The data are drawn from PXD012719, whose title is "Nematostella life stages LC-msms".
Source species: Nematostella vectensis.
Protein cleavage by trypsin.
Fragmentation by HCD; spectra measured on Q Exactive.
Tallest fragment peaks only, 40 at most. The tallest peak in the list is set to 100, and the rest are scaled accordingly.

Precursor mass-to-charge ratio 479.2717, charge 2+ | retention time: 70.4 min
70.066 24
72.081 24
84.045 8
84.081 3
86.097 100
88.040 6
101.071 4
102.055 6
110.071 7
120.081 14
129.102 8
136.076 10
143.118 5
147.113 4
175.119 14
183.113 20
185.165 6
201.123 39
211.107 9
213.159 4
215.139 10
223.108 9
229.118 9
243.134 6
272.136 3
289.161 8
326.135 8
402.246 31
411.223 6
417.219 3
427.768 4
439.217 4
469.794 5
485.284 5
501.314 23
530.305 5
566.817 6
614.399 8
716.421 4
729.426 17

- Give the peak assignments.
  175.119 (y1 +R); 289.161 (y2 +N); 402.246 (y3 +L); 501.314 (y4 +V); 614.399 (y5 +L); 729.426 (y6 +D); 229.118 (b2 +EV); 272.136 (y2-NH3); 211.107 (b2-H2O); 326.135 (b3-H2O); 439.217 (b4-H2O); 102.055 (a1); 201.123 (a2); 185.165 (int. LV-CO); 213.159 (int. LV); 72.081 (imm(V)); 84.045 (imm(E-H2O)); 86.097 (imm(L/I)); 88.040 (imm(D))

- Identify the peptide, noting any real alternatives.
  EVDLVLNR (confident, 99%)

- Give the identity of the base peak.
  The peak at m/z 86.097 belongs to imm(L/I), i.e. the immonium ion of leucine or isoleucine.

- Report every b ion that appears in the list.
  b2.

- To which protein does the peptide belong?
  Dimethylglycine dehydrogenase, mitochondrial (NEMVEDRAFT_v1g243380, A7S7H8), residues 523 to 530.